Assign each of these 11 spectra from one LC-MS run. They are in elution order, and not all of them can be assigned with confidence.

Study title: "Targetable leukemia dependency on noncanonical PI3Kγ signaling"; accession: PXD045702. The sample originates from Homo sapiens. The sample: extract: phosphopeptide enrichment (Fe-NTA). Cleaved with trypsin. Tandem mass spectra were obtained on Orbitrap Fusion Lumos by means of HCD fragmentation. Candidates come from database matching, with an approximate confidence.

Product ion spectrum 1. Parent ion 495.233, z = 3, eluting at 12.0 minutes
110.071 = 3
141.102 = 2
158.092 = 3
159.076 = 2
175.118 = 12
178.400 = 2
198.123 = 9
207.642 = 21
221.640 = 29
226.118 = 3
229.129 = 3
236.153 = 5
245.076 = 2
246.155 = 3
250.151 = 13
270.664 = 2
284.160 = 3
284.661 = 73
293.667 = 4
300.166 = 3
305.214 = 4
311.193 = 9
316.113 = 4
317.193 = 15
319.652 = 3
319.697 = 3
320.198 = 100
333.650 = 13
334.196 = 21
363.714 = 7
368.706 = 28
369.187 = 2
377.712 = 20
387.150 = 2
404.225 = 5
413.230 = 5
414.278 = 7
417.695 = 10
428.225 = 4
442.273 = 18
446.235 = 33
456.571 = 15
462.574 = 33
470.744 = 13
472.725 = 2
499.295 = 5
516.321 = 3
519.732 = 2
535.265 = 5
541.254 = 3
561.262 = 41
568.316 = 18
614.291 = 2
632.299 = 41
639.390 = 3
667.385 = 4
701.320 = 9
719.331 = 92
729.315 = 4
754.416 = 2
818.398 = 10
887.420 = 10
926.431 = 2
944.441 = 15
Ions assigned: Imm-H at 110.071, y1-NH3 at 158.092, int SA at 159.076, y1 at 175.118, b1^2+ at 221.640, y2-NH3 at 229.129, int DE at 245.076, y2 at 246.155, b2^2+ at 250.151, b3-H3PO4^2+ at 284.661, y3-NH3 at 300.166, cleaved tag at 305.214, int ADE at 316.113, y3 at 317.193, b3^2+ at 333.650, b4-H3PO4^2+ at 334.196, b5-H3PO4^2+ at 377.712, int ADEA at 387.150, b6-H3PO4^2+ at 413.230, a1 at 414.278, b5-H2O^2+ at 417.695, y4-H2O at 428.225, b1 at 442.273, y4 at 446.235, prec-H3PO4^3+ at 462.574, b7-H3PO4^2+ at 470.744, y10-H3PO4^2+ at 472.725, b2 at 499.295, b7^2+ at 519.732, b8-H3PO4^2+ at 535.265, y5 at 561.262, b3-H3PO4 at 568.316, y6-H2O at 614.291, y6 at 632.299, b4-H3PO4 at 667.385, y7-H2O at 701.320, y7 at 719.331, b5-H3PO4 at 754.416, y8 at 818.398, y9-H3PO4 at 887.420, y10-H3PO4 at 944.441
Candidates: {"(tmtpro)-HGS(ph)VSADEAAR": "confident"}
PTMs: a TMTpro tag on the N-terminus and phosphorylation on S3

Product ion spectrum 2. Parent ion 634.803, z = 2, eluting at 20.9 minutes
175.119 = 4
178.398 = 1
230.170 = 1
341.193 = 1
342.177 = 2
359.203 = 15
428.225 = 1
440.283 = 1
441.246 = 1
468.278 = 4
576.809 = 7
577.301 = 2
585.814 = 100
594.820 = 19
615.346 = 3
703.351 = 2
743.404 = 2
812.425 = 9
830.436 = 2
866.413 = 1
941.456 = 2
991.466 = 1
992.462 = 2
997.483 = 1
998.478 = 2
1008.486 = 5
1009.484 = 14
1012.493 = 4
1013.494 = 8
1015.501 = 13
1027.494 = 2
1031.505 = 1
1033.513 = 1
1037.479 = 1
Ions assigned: y1 at 175.119, y3-H2O at 341.193, y3-NH3 at 342.177, y3 at 359.203, y4-H3PO4 at 428.225, a1 at 440.283, b1 at 468.278, prec-H3PO4^2+ at 585.814, b2 at 615.346, y6-H3PO4 at 703.351, b3 at 743.404, b4-H3PO4 at 812.425
Candidates: {"(tmtpro)-YFQS(ph)PSR": "confident"}
PTMs: a TMTpro tag on the N-terminus and phosphorylation on S4

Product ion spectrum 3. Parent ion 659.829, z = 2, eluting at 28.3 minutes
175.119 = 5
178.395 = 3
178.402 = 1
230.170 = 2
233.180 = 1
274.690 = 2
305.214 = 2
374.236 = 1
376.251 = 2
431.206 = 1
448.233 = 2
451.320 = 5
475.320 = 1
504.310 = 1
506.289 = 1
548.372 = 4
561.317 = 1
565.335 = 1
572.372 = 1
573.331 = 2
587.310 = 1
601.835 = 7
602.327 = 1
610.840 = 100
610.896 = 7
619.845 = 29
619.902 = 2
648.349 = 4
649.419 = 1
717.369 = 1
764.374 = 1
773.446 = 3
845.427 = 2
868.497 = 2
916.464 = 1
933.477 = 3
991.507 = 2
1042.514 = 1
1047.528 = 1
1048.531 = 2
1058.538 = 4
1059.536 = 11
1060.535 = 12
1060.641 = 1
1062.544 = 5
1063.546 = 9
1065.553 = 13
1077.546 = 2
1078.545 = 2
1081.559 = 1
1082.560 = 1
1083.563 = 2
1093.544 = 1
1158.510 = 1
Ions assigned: y1 at 175.119, cleaved tag at 305.214, b1 at 376.251, y3-NH3 at 431.206, y3 at 448.233, b2 at 504.310, y4 at 561.317, b3-H3PO4 at 573.331, prec-H3PO4^2+ at 610.840, y5 at 648.349, y6-H3PO4 at 717.369, b5-H3PO4 at 773.446, y7-H3PO4 at 845.427, b6-H3PO4 at 933.477
Candidates: {"(tmtpro)-AQS(ph)SLC(cam)LR": "confident"}
PTMs: a TMTpro tag on the N-terminus, phosphorylation on S3 and carbamidomethylation on C6

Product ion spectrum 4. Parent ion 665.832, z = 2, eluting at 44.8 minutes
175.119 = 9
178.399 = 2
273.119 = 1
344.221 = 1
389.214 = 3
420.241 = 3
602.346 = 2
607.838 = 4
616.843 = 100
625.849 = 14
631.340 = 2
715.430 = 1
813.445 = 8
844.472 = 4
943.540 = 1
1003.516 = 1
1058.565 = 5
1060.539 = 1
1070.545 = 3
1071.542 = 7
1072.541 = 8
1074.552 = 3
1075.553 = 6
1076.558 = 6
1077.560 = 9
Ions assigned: y1 at 175.119, y2-NH3 at 273.119, y3 at 389.214, b1 at 420.241, b3-H3PO4 at 602.346, prec-H3PO4^2+ at 616.843, y5 at 631.340, b4-H3PO4 at 715.430, y7-H3PO4 at 813.445, b5-H3PO4 at 844.472, b6-H3PO4 at 943.540, b7-H3PO4 at 1058.565
Candidates: {"(tmtpro)-DLS(ph)LEVDR": "confident"}
PTMs: a TMTpro tag on the N-terminus and phosphorylation on S3

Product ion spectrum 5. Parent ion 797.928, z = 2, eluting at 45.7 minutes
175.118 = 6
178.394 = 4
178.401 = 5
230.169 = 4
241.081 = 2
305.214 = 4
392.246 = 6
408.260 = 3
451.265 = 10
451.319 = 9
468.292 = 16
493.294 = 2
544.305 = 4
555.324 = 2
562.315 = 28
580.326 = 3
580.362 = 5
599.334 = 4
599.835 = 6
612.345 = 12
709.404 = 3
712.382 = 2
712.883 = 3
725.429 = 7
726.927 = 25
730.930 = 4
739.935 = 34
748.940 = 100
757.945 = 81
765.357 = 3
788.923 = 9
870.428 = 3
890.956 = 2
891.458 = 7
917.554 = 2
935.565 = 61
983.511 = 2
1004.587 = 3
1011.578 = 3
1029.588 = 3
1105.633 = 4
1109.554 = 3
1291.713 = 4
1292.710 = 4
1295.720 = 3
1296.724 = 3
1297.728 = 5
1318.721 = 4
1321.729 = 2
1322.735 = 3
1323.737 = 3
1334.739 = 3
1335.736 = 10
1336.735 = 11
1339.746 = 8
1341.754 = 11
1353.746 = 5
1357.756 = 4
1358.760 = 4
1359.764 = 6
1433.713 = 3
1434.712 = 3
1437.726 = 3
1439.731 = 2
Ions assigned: y1 at 175.118, cleaved tag at 305.214, b1 at 392.246, y4-NH3 at 451.265, y4 at 468.292, b2 at 493.294, y5 at 555.324, b3-H3PO4 at 562.315, y6 at 612.345, y7 at 725.429, prec-H3PO4^2+ at 748.940, prec-H2O^2+ at 788.923, b5 at 870.428, y9-H2O at 917.554, y9 at 935.565, b6 at 983.511, y10-H3PO4 at 1004.587, b8-H3PO4 at 1029.588, y11-H3PO4 at 1105.633, b8-H2O at 1109.554
Candidates: {"(tmtpro)-STS(ph)PIIGSPPVR": "confident"}
PTMs: a TMTpro tag on the N-terminus and phosphorylation on S3

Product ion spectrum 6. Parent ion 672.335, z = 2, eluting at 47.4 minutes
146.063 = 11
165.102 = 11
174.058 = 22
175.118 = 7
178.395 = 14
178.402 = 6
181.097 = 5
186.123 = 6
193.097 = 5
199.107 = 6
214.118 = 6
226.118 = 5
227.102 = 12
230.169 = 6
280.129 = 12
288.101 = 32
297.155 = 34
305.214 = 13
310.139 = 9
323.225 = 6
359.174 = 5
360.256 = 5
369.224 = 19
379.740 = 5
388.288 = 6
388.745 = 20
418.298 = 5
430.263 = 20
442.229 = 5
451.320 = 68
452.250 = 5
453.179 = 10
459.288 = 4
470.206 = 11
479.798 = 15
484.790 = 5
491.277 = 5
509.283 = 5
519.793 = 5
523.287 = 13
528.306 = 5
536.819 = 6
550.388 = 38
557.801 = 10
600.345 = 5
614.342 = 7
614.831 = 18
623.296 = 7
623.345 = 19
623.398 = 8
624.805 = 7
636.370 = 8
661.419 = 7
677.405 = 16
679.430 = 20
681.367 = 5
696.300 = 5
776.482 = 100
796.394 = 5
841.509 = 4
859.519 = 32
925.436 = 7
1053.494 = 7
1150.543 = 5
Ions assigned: a1 at 146.063, b1 at 174.058, int NV-CO at 186.123, int PE-CO at 199.107, int NV at 214.118, int PE at 227.102, b2 at 288.101, cleaved tag at 305.214, a3 at 359.174, y4-H2O^2+ at 379.740, y4^2+ at 388.745, y5-H3PO4^2+ at 430.263, y1 at 451.320, b4-H3PO4 at 470.206, y6-H3PO4^2+ at 479.798, y7-H3PO4^2+ at 536.819, y2 at 550.388, prec-H3PO4^2+ at 623.345, y3-H2O at 661.419, y3 at 679.430, b6-H3PO4 at 696.300, y4 at 776.482, y5-H3PO4 at 859.519
Candidates: {"(ac)-MNVT(ph)PEVK(tmtpro)": "confident"}
PTMs: acetylation on the N-terminus, phosphorylation on T4 and a TMTpro tag on K8

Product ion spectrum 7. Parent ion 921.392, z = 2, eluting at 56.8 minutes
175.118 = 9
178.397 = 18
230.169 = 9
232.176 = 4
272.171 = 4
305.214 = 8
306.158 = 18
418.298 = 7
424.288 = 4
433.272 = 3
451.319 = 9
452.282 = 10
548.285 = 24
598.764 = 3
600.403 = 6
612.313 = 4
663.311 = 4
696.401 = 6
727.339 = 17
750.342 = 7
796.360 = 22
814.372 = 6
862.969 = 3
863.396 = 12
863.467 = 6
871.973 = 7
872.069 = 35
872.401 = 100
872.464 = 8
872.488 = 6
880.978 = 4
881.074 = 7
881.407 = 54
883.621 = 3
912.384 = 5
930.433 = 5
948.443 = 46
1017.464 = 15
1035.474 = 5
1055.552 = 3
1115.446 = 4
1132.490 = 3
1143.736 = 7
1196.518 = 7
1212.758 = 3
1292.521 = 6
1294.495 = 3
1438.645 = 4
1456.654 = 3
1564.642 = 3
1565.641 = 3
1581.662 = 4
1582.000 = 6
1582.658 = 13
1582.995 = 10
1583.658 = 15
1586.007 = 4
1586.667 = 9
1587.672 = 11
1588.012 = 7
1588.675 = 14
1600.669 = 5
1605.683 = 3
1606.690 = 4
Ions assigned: y1 at 175.118, cleaved tag at 305.214, y2 at 306.158, a1 at 424.288, b1 at 452.282, y4 at 548.285, b2 at 612.313, y5 at 663.311, b3 at 727.339, y6 at 750.342, b4-H3PO4 at 796.360, prec-H3PO4^2+ at 872.401, prec-H2O^2+ at 912.384, y8-H2O at 930.433, y8 at 948.443, y9-H3PO4 at 1017.464, y9 at 1115.446, y10-H3PO4 at 1132.490, b8-H3PO4 at 1196.518, y11-H3PO4 at 1292.521, b8 at 1294.495, b10-H3PO4 at 1438.645
Candidates: {"(tmtpro)-FC(cam)DS(ph)PTSDLEMR": "fairly confident"}
PTMs: a TMTpro tag on the N-terminus, carbamidomethylation on C2 and phosphorylation on S4

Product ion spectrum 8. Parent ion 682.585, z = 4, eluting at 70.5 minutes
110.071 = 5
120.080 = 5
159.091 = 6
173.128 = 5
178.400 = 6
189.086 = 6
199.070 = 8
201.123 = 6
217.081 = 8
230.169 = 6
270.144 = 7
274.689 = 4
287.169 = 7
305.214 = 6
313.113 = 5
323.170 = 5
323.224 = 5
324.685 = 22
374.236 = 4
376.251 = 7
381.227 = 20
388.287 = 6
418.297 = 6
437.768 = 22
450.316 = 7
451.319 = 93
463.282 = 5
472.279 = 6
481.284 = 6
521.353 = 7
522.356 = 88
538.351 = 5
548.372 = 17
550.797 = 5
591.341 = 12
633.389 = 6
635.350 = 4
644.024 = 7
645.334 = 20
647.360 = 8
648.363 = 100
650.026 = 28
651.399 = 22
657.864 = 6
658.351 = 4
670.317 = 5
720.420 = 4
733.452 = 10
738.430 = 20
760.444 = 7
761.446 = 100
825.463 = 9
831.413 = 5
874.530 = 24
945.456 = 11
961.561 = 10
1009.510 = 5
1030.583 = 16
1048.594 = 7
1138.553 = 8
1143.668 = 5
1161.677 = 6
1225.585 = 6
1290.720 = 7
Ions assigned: int LS-CO at 173.128, int SE-CO at 189.086, int SE-H2O at 199.070, int LS at 201.123, int SE at 217.081, cleaved tag at 305.214, b1 at 376.251, y1 at 451.319, b2 at 463.282, y2 at 522.356, b3 at 591.341, y3-H2O at 633.389, b4 at 648.363, y3 at 651.399, y10-H3PO4^2+ at 670.317, y4-H2O at 720.420, a5 at 733.452, y4 at 738.430, b5 at 761.446, y5 at 825.463, b6 at 874.530, b7 at 961.561, y7-H3PO4 at 1009.510, b8-H2O at 1030.583, b8 at 1048.594, y8-H3PO4 at 1138.553, b9-H2O at 1143.668, b9 at 1161.677, y9-H3PO4 at 1225.585, b10 at 1290.720
Candidates: {"(tmtpro)-ASQGLLSSIENSES(ph)DSSEAK(tmtpro)": "leaning", "(tmtpro)-ASQGLLSSIENS(ph)ESDSSEAK(tmtpro)": "doubtful", "(tmtpro)-ASQGLLSSIENSESDS(ph)SEAK(tmtpro)": "doubtful"}
Too few site-determining ions to place the modification firmly.

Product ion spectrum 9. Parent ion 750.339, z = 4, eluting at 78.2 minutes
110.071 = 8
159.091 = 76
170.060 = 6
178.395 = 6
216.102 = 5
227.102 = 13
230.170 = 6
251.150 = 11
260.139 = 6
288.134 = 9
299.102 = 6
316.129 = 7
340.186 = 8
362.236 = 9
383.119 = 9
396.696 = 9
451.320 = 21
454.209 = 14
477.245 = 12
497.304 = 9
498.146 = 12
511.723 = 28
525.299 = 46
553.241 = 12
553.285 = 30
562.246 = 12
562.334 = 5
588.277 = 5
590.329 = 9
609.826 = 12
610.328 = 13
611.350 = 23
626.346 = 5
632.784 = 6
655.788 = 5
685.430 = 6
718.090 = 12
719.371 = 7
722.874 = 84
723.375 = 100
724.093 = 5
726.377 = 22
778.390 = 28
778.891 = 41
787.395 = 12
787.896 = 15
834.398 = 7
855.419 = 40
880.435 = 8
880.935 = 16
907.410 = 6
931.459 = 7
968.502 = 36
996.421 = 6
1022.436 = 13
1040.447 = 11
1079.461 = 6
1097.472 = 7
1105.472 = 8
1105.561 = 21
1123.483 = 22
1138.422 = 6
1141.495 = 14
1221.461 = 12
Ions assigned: Imm-H at 110.071, Imm-W at 159.091, int EP at 227.102, int IH at 251.150, int TW-CO at 260.139, int TW at 288.134, int WE at 316.129, int PEI at 340.186, b1 at 362.236, y1 at 451.320, int PEIH at 477.245, a2 at 497.304, b2 at 525.299, y6^2+ at 553.285, int PEIHL at 590.329, y7^2+ at 609.826, y7^2+ isotope at 610.328, y2 at 611.350, b3 at 626.346, int PEIHLE at 719.371, y9^2+ at 722.874, y9^2+ isotope at 723.375, y3 at 726.377, y10-H2O^2+ at 778.390, y10-H2O^2+ isotope at 778.891, y10^2+ at 787.395, y10^2+ isotope at 787.896, y4 at 855.419, y11^2+ at 880.435, y11^2+ isotope at 880.935, y5 at 968.502, b7-H3PO4 at 1040.447, y6 at 1105.561, b7 at 1138.422, b8-H3PO4 at 1141.495, b8-H2O at 1221.461
Candidates: {"(tmtpro)-GYTS(ph)DDDTWEPEIHLEDC(cam)K(tmtpro)": "confident"}
PTMs: a TMTpro tag on the N-terminus, phosphorylation on S4, carbamidomethylation on C18 and a TMTpro tag on K19

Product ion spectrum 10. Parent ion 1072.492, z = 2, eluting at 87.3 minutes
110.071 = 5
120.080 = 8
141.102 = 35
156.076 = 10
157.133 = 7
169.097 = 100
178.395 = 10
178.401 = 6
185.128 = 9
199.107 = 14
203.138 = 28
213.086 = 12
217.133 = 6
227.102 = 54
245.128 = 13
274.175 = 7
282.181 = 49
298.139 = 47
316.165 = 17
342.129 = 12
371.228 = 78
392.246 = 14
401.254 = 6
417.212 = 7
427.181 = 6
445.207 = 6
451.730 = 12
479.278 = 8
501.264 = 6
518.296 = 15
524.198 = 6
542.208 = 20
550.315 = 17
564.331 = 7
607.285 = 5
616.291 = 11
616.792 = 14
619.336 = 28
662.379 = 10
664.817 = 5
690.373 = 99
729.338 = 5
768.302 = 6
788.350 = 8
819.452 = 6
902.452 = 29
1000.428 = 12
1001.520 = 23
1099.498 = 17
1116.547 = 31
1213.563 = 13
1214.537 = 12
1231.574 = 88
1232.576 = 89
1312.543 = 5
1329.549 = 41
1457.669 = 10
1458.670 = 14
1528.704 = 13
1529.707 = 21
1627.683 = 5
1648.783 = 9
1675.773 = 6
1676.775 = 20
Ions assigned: Imm-F at 120.080, int AP-CO at 141.102, int AP at 169.097, y2-H2O at 185.128, int PE-CO at 199.107, y2 at 203.138, int PD at 213.086, int FP-CO at 217.133, int PE at 227.102, int FP at 245.128, y3 at 274.175, int PAL at 282.181, int PEA at 298.139, int AFP at 316.165, int DPE at 342.129, y4 at 371.228, b1 at 392.246, int PDVD at 427.181, int PEAF at 445.207, b2 at 479.278, y5 at 518.296, int PDVDD at 542.208, b3 at 550.315, b4-H3PO4 at 619.336, b5-H3PO4 at 690.373, b5 at 788.350, b7-H3PO4 at 902.452, b7 at 1000.428, b8-H3PO4 at 1001.520, b8 at 1099.498, b9-H3PO4 at 1116.547, b10-H3PO4 at 1231.574, b10-H3PO4 isotope at 1232.576, b10 at 1329.549, b12-H3PO4 at 1457.669, b12-H3PO4 isotope at 1458.670, b13-H3PO4 at 1528.704, b13-H3PO4 isotope at 1529.707, b14-H3PO4 at 1675.773
Candidates: {"(tmtpro)-SSAS(ph)APDVDDPEAFPALA": "confident"}
PTMs: a TMTpro tag on the N-terminus and phosphorylation on S4

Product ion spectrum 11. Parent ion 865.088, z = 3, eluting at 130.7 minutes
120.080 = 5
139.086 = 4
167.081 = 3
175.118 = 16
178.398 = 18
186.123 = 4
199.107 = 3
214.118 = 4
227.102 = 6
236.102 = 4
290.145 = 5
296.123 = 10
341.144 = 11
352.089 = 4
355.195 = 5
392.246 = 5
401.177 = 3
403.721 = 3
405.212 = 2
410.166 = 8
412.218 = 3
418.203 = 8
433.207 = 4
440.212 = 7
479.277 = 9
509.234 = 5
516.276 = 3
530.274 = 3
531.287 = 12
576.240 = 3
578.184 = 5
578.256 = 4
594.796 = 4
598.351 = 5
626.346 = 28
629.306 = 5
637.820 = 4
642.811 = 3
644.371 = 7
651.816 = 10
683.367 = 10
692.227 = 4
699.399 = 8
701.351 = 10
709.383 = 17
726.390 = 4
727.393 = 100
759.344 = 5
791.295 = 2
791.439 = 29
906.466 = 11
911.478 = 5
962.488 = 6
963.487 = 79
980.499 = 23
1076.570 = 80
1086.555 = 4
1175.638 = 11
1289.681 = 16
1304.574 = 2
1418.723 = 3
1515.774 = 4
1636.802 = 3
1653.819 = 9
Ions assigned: Imm-F at 120.080, y1 at 175.118, int NV-CO at 186.123, int TP at 199.107, int NV at 214.118, int PE at 227.102, y2 at 290.145, int PEN at 341.144, int PSS(ph) at 352.089, b1 at 392.246, y3-NH3 at 401.177, y3 at 418.203, int SFTP at 433.207, int PENV at 440.212, b2 at 479.277, y9-NH3^2+ at 530.274, y4 at 531.287, int PSS(ph)PE at 578.184, a3 at 598.351, b3 at 626.346, y5 at 644.371, int PSS(ph)PEN at 692.227, a4 at 699.399, y12-NH3^2+ at 701.351, b4-H2O at 709.383, b4 at 727.393, y6 at 791.439, y7 at 906.466, b6 at 911.478, y8 at 963.487, b7-H3PO4 at 980.499, y9 at 1076.570, y10 at 1175.638, y11 at 1289.681, b9 at 1304.574, y12 at 1418.723, y13 at 1515.774
Candidates: {"(tmtpro)-SSFTPSS(ph)PENVIGDFLLQDR": "confident"}
PTMs: a TMTpro tag on the N-terminus and phosphorylation on S7